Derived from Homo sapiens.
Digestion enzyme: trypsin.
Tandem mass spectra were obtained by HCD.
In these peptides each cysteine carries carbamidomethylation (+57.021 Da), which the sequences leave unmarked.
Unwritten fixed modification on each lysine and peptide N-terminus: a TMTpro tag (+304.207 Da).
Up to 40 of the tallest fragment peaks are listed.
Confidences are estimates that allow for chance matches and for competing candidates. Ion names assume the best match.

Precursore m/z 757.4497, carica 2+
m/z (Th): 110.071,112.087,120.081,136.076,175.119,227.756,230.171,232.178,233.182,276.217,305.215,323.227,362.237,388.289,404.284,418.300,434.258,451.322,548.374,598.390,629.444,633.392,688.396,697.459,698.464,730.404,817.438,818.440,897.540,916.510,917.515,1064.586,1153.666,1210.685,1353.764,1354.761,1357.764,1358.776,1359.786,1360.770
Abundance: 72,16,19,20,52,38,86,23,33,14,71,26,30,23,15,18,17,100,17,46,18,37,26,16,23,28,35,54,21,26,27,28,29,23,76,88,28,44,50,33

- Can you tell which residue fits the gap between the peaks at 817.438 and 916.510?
  The separation is 99.072, consistent with valine (V) at residue mass 99.068.

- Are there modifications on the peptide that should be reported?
  Nope.

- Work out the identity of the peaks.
  120.081: imm(F), 305.215: tag ion, 362.237: b1, 451.322: y1, 598.390: y2, 688.396: b5, 697.459: y3, 817.438: b6, 897.540: y5, 916.510: b7, 917.515: b7 isotope

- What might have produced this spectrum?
  GPSAAEVFK 0.99

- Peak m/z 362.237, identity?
  You are looking at b1 at m/z 362.237, which corresponds to the first residue (G), charge 1+.

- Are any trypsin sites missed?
  Zero.

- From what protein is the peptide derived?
  Kelch repeat and BTB domain-containing protein 6 (KBTBD6, Q86V97), residues 255 to 263; it is shared, with other genes numbering 1.